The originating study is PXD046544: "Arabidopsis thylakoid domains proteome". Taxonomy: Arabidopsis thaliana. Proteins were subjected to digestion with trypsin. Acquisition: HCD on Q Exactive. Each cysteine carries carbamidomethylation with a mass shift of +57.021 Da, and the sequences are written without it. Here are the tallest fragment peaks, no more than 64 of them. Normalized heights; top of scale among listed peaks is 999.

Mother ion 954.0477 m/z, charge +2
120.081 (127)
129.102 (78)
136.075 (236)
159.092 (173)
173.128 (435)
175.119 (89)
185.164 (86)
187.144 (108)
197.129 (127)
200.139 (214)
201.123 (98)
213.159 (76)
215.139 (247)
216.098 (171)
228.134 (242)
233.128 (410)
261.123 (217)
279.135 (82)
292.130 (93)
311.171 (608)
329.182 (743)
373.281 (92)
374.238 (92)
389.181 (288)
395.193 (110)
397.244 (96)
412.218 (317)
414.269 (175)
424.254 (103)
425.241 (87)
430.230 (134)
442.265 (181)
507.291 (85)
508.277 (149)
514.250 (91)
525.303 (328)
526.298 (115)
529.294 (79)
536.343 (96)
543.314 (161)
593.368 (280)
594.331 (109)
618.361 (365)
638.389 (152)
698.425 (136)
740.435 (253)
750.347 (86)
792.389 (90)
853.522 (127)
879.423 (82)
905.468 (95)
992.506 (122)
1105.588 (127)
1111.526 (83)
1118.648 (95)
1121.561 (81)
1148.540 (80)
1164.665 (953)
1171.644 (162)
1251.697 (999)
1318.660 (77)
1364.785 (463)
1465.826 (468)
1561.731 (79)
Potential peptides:
- ITNLTLSPS(+27.99)VIFGYLLK (prob. 85%)
Modifications: formylation on S9
Molecular formula: C91H147N19O25
Calculated mass: 1906.0816 Da
Mass error: -0.4 ppm
Matched intensity: 66%
Backbone bonds with an ion: 11 of 16
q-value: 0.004
Organism: Arabidopsis thaliana
Neutral mass: 1906.081 Da
Stretches of unproven order: I1-T2, P8-V10, L15-K17
Explained peaks:
120.081 (127) "imm F"
129.102 (78) "y1-H2O"
136.075 (236) "imm Y"
159.092 (173) "n/a"
173.128 (435) "internal LS-CO"
175.119 (89) "n/a"
185.164 (86) "internal VI-CO"
187.144 (108) "a2"
197.129 (127) "b2-H2O"
200.139 (214) "internal NL-CO"
201.123 (98) "internal LS"
213.159 (76) "internal VI"
215.139 (247) "b2"
216.098 (171) "internal TN"
228.134 (242) "internal NL"
233.128 (410) "n/a"
261.123 (217) "n/a"
279.135 (82) "n/a"
292.130 (93) "n/a"
311.171 (608) "b3-H2O"
329.182 (743) "b3"
373.281 (92) "y3"
374.238 (92) "n/a"
389.181 (288) "n/a"
395.193 (110) "n/a"
397.244 (96) "n/a"
412.218 (317) "n/a"
414.269 (175) "a4"
424.254 (103) "b4-H2O"
425.241 (87) "b4-NH3"
430.230 (134) "internal TNLT"
442.265 (181) "b4"
507.291 (85) "n/a"
508.277 (149) "n/a"
514.250 (91) "n/a"
525.303 (328) "b5-H2O"
526.298 (115) "n/a"
529.294 (79) "n/a"
536.343 (96) "y4"
543.314 (161) "b5"
593.368 (280) "y5"
594.331 (109) "n/a"
618.361 (365) "n/a"
638.389 (152) "b6-H2O"
698.425 (136) "n/a"
740.435 (253) "y6"
750.347 (86) "n/a"
792.389 (90) "n/a"
853.522 (127) "y7"
879.423 (82) "n/a"
905.468 (95) "n/a"
992.506 (122) "n/a"
1105.588 (127) "n/a"
1111.526 (83) "n/a"
1118.648 (95) "n/a"
1121.561 (81) "n/a"
1148.540 (80) "n/a"
1164.665 (953) "y10"
1171.644 (162) "n/a"
1251.697 (999) "y11"
1318.660 (77) "n/a"
1364.785 (463) "y12"
1465.826 (468) "y13"
1561.731 (79) "n/a"